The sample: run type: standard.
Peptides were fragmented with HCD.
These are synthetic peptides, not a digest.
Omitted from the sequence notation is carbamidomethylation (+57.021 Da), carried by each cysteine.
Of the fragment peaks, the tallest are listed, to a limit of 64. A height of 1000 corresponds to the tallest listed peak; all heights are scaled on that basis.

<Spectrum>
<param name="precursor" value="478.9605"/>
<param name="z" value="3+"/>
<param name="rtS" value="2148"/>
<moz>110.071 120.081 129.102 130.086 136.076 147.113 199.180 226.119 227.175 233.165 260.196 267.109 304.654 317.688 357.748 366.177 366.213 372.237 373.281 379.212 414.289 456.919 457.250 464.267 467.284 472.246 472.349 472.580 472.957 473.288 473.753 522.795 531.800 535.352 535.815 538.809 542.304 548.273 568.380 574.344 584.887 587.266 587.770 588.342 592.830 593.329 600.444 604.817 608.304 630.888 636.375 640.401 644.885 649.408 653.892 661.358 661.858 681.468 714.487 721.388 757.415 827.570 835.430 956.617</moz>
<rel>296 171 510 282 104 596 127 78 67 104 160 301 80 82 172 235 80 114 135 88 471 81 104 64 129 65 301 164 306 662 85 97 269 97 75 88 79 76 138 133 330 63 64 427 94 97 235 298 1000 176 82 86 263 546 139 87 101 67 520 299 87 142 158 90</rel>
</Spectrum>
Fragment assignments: 110.07 is immonium H, 129.10 is y1-H2O, 130.09 is y1-NH3, 147.11 is y1, 199.18 is int(LL-CO), 227.18 is int(LL), 260.20 is y2, 267.11 is b2, 304.65 is b5++, 357.75 is y6++, 366.18 is b3, 373.28 is y3, 414.29 is y7++, 472.35 is y4, 472.96 is precursor-H2O+++, 473.29 is precursor-NH3+++, 473.75 is b8-NH3++, 522.80 is b9-H2O++, 531.80 is b9++, 535.35 is y9++, 584.89 is y10++, 588.34 is b10++, 600.44 is y5, 608.30 is b5, 636.38 is b11-NH3++, 640.40 is y11-H2O++, 644.89 is b11++, 649.41 is y11++, 714.49 is y6, 721.39 is b6, 827.57 is y7, 835.43 is b7, 956.62 is y8
Plausible peptides:
  HEVIEINKVLLK [0.99]
Modifications: none
Theoretical neutral mass: 1433.8606 Da
Precursor mass error: -0.6 ppm
Explained intensity: 74%
Backbone bonds with an ion: 11 of 11